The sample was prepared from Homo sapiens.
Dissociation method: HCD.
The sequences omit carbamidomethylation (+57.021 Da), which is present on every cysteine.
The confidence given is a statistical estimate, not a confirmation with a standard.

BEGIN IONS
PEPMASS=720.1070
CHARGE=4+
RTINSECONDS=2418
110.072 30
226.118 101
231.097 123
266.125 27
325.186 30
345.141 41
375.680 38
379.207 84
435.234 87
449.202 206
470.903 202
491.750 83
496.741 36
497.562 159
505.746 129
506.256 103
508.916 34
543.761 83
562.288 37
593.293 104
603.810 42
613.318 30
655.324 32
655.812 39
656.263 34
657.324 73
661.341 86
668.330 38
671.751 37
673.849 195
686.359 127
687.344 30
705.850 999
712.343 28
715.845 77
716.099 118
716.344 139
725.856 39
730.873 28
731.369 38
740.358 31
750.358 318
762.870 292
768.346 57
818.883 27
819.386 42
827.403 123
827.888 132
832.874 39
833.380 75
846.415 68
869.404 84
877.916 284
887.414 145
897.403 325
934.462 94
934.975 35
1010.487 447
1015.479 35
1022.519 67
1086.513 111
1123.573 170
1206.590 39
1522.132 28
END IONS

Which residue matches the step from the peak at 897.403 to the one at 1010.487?
Gap: 113.084 | Match: leucine or isoleucine (L/I) | Residue mass: 113.084

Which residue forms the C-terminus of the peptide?
Residue: arginine (R).

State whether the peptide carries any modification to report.
Yes, it is modified: oxidation on M21.

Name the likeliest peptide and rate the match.
IQHQSTSDLLTENPQVAQHPM[+15.9949]APYR
Conf.: 0.99
Next best: nothing close

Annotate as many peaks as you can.
y12²⁺ = 705.850, b9 = 1010.487, b8 = 897.403, y6 = 750.358, y13²⁺ = 762.870, y15²⁺ = 877.916, b8²⁺ = 449.202, y12³⁺ = 470.903, y12-CH4SO²⁺ = 673.849, b10 = 1123.573, y7 = 887.414, precursor-NH3⁴⁺ 2nd isotope = 716.344, b9²⁺ = 505.746, y6-CH4SO = 686.359, int TE = 231.097, precursor-NH3⁴⁺ isotope = 716.099, y9 = 1086.513, y10²⁺ = 593.293, int PQ = 226.118, y16²⁺ = 934.462, y3 = 435.234, int PQVAQH = 661.341, b3 = 379.207, y15-NH3²⁺ = 869.404, y9²⁺ = 543.761, precursor-NH3⁴⁺ = 715.845, y11²⁺ = 657.324, y9-CH4SO = 1022.519, b11-H2O²⁺ = 603.810, y14-NH3²⁺ isotope = 819.386, int TEN = 345.141, y13-CH4SO²⁺ isotope = 731.369, y6²⁺ = 375.680, b12-H2O²⁺ = 668.330, b10²⁺ = 562.288, b9-H2O²⁺ = 496.741, y8 = 1015.479, y13³⁺ = 508.916, int PQV = 325.186, immonium H = 110.072, y13-CH4SO²⁺ = 730.873, int QH = 266.125, y14-NH3²⁺ = 818.883

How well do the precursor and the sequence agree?
The error is +3.9 ppm relative to the theoretical m/z of 720.1042.

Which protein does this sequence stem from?
RIB43A-like with coiled-coils protein 1 (RIBC1, Q8N443), residues 244 to 268.

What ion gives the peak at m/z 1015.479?
m/z: 1015.479 | Ion: y8 | Description: the last 8 residues (QHPMAPYR), charge 1+

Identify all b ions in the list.
b3, b8, b9 and b10.